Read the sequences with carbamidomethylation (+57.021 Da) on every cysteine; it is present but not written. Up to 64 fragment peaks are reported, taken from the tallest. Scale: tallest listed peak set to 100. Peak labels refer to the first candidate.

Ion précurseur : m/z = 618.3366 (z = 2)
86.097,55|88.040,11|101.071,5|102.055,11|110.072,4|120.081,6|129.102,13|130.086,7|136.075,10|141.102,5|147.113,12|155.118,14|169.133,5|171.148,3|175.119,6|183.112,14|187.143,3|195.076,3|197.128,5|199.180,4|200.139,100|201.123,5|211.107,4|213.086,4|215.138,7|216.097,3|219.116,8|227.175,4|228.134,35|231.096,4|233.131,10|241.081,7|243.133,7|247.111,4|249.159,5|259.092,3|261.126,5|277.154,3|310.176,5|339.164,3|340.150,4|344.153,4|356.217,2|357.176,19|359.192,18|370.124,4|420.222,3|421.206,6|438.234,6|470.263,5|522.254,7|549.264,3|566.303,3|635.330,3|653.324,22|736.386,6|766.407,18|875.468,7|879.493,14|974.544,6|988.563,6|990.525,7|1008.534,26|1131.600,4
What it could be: not identified
Observed mass: 1234.659 Da

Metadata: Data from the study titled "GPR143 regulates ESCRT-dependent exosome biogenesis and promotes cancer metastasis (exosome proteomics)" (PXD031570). organism=Homo sapiens. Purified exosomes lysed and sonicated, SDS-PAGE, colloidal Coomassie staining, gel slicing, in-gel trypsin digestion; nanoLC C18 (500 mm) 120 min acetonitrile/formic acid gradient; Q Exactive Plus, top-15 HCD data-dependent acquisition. Experimental condition: strain: MCF7; material: exosomes.